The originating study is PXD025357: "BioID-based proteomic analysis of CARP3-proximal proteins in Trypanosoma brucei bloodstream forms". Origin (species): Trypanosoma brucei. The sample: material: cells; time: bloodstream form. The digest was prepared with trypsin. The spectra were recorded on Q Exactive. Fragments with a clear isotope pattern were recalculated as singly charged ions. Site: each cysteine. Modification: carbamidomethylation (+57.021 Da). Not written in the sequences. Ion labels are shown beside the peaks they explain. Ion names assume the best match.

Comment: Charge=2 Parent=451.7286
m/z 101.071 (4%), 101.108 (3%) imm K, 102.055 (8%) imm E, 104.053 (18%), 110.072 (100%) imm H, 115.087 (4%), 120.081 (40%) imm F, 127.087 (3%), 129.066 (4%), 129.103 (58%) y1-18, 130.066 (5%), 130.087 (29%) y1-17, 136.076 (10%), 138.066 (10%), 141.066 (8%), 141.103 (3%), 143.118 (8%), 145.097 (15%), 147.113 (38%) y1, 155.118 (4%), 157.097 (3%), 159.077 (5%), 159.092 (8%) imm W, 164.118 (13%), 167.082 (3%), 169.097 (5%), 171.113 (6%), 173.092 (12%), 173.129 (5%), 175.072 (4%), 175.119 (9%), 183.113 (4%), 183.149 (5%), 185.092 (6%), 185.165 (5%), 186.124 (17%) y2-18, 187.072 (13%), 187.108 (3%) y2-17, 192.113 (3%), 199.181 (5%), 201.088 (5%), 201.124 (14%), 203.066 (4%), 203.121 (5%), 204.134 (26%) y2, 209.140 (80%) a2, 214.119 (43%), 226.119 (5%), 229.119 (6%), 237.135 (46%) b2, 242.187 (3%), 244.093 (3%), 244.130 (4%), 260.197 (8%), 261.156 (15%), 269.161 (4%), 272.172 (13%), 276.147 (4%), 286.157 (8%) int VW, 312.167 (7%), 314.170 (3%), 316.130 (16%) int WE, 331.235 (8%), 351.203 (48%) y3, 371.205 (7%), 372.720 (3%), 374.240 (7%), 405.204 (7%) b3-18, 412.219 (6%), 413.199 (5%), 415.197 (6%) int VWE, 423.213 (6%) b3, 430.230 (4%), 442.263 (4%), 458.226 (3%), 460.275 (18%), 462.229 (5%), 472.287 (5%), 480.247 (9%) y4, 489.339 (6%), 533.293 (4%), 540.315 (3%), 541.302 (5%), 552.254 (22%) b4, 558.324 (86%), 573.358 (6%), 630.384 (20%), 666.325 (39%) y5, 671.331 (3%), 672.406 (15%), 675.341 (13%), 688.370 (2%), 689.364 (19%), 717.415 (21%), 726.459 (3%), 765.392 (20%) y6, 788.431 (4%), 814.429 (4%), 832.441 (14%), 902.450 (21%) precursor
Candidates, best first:
1. HVWEFGK | 99%
Mods: none; Molecular formula: C44H59N11O10; Theoretical neutral mass: 901.4446 Da; Precursor mass error: -2.2 ppm; Explained intensity: 50%; Observed mass: 901.443 Da